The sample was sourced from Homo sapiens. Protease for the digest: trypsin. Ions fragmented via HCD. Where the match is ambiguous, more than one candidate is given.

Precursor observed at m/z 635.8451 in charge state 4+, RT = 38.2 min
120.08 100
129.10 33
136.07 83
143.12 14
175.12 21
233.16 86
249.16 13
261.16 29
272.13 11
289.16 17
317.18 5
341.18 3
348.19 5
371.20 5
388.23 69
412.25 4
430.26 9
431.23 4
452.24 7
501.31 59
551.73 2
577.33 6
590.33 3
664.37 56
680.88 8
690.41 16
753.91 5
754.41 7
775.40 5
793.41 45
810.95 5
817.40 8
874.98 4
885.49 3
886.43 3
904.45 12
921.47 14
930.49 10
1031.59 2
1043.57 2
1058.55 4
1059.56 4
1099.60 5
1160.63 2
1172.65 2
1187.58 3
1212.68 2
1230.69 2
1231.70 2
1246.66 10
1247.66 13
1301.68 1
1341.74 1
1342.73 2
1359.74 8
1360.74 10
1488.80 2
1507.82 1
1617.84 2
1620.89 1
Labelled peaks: y(1) +R at 175.12; y(2) +N at 289.16; y(3) +V at 388.23; y(4) +I at 501.31; y(5) +Y at 664.37; y(6) +E at 793.41; y(7) +Q at 921.47; b(2) +FI at 261.16; b(3) +S at 348.19; b(5) +TK at 577.33; b(6) +L at 690.41; b(12) at 1359.74; b(13)++ +F at 753.91; y(2)-NH3 at 272.13; y(3)-NH3 at 371.20; y(6)-H2O at 775.40; y(7)-NH3 at 904.45; y(7)-H2O++ at 452.24; b(4)-H2O at 431.23; b(11)-H2O at 1212.68; b(12)-H2O at 1341.74; b(13)-H2O at 1488.80; b(16)-NH3++ at 930.49; a(2) at 233.16; internal STK at 317.18; internal PDK at 341.18; internal ISTK at 430.26; imm F at 120.08; imm Y at 136.07; b(13)++ isotope at 754.41; b(12)-H2O isotope at 1342.73; b(12) isotope at 1360.74
Best match: FISTKLPDKTVEFLQEYIVNR [firm]
Modified residues: none; Elemental formula: C118H186N28O34; Monoisotopic mass: 2539.3686 Da; Precursor mass error: -6.8 ppm; Intensity explained: 82%; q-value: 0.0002; Taxon: Homo sapiens; Measured neutral mass: 2539.351 Da